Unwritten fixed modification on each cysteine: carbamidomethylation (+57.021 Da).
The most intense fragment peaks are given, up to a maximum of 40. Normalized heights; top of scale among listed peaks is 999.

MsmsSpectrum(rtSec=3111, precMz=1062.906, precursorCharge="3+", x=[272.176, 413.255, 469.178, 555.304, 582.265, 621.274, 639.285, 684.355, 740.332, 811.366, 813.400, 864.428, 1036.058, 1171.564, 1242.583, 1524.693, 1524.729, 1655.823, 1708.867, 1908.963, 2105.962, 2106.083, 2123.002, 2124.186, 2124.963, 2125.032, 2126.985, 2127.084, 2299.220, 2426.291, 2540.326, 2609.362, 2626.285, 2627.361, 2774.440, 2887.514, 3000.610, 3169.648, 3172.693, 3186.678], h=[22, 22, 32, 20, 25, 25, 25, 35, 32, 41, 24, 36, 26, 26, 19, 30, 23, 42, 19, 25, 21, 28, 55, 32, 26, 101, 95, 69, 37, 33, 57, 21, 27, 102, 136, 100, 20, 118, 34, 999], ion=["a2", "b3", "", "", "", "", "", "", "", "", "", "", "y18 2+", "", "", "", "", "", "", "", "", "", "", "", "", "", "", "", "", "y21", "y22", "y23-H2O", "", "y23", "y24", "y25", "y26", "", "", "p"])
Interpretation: WLLFSNQNIQTEEQAKEILAAEKNQLK
Confidence in the match: fairly confident, 90%
Could also be: none found
Formula: C142H228N38O45 | Intensity explained: 58% | Bond coverage: 7 of 26 | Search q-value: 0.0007 | Organism: Chryseobacterium nematophagum | Precursor neutral mass: 3185.696 Da

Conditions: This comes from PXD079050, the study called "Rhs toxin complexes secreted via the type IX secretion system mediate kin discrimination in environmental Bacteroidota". The specimen is from Chryseobacterium nematophagum. Enzymatic digestion was performed using trypsin. The mass spectrometer used for acquisition was timsTOF HT.